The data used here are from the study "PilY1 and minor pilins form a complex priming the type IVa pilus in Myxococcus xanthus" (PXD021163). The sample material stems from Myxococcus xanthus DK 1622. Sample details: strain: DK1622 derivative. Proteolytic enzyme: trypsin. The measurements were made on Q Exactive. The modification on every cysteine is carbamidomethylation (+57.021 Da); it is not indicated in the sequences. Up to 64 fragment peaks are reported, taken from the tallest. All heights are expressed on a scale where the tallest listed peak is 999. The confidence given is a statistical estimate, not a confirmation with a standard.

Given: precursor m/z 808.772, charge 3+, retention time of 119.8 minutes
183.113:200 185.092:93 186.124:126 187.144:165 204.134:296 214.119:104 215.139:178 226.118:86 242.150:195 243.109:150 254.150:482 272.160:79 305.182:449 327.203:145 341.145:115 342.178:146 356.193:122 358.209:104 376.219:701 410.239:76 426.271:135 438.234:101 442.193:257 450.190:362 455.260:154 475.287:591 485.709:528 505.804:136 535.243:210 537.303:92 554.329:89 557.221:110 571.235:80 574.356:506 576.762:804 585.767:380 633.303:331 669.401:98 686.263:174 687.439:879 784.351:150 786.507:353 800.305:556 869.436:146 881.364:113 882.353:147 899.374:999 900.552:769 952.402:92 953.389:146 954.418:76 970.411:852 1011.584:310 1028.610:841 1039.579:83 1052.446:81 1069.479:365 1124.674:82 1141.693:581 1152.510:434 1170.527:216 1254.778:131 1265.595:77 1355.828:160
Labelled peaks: a2 (185.092) | y2-H2O (186.124) | int TL-CO (187.144) | y2 (204.134) | int NV (214.119) | int TL (215.139) | int PQ (226.118) | int LQ (242.150) | int QN (243.109) | int AVT-H2O (254.150) | int AVT (272.160) | y3 (305.182) | int NVI (327.203) | b3 (341.145) | int QNV (342.178) | int LQN (356.193) | y4-H2O (358.209) | y4 (376.219) | int NVIV (426.271) | b4 (442.193) | int LQNV (455.260) | y5 (475.287) | y10-H2O++ (505.804) | b5 (557.221) | int PQTDE (571.235) | y6 (574.356) | b6 (686.263) | y7 (687.439) | y8 (786.507) | b7 (800.305) | b8-H2O (881.364) | b8-NH3 (882.353) | b8 (899.374) | y9 (900.552) | b9-H2O (952.402) | b9-NH3 (953.389) | b9 (970.411) | y10-NH3 (1011.584) | y10 (1028.610) | b10-NH3 (1052.446) | b10 (1069.479) | y11-NH3 (1124.674) | y11 (1141.693) | b11-H2O (1152.510) | b11 (1170.527) | y12 (1254.778) | b12-H2O (1265.595) | y13 (1355.828)
Sequence: DPQTDENVAVTLLQNVIVVATGK 0.90; else PDQTDENVAVTLLQNVIVVATGK 0.10
The peaks leave doubt about the order of one residue pair.
Formula: C105H178N28O37
Share of listed intensity explained: 79%
Backbone bonds with an ion: 19 of 22
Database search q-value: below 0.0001
Source protein: Flp pilus assembly protein CpaB (MXAN_4652, Q1D3F5)
Location: 151-173
Taxon: Myxococcus xanthus
Residues whose order the peaks leave open: D1-Q3, G22-K23